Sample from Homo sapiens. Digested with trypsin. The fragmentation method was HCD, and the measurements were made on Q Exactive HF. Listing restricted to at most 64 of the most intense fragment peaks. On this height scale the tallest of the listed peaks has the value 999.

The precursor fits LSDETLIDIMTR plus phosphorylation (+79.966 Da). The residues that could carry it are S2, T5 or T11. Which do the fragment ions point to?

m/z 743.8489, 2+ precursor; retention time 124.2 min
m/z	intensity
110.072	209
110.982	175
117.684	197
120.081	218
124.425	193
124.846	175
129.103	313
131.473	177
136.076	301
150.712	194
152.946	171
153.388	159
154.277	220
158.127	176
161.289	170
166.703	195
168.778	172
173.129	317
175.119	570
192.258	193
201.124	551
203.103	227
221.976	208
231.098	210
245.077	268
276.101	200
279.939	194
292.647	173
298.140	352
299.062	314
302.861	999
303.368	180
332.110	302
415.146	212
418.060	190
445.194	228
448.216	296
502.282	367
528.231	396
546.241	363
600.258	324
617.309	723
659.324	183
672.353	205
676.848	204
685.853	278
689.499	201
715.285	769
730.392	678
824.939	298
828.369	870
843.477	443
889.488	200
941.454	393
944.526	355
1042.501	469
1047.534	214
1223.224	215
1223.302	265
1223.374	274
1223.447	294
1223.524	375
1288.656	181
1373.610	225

The modified site is T11, giving LSDETLIDIMT(ph)R. Modification at T11 explains y5 at 715.285, y6 at 828.369 and y7 at 941.454; modification at T5 does not. Modification at T11 explains b2 at 201.124, y5 at 715.285 and y6 at 828.369; modification at S2 does not.

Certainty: very strong, 99%
Peak assignments: 175.119 y1, 600.258 y4, 715.285 y5, 828.369 y6, 941.454 y7, 1042.501 y8, 1373.610 y11, 201.124 b2, 445.194 b4, 546.241 b5, 659.324 b6, 502.282 y4-H3PO4, 617.309 y5-H3PO4, 730.392 y6-H3PO4, 843.477 y7-H3PO4, 944.526 y8-H3PO4, 298.140 b3-H2O, 528.231 b5-H2O, 173.129 a2, 203.103 internal ET-CO, 231.098 internal ET, 245.077 internal DE, 332.110 internal SDE